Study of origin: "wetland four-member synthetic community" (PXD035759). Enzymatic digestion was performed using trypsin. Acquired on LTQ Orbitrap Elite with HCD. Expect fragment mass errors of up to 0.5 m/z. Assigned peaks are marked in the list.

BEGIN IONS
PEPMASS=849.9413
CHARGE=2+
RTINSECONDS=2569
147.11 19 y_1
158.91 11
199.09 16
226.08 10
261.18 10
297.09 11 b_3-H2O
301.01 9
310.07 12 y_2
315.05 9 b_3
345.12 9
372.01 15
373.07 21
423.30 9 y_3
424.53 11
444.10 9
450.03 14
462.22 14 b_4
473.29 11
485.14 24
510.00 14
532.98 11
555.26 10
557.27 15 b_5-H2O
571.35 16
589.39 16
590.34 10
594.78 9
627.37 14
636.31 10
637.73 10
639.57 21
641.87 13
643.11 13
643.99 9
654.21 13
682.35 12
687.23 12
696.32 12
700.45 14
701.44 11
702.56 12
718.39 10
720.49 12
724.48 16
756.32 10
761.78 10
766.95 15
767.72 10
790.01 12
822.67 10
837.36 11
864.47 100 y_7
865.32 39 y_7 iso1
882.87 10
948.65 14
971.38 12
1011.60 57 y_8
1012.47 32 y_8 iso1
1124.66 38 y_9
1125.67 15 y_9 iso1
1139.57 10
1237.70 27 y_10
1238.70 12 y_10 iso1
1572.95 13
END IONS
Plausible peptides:
- VSQM[Oxidation]LLFPQSELYK - 0.99
Calculated monoisotopic mass: 1697.8698 Da
Error: -1.1 ppm
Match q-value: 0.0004
Protein: Radical SAM domain protein (Ccel_1046, B8I9E8)
Location: 393-406
Observed mass: 1697.868 Da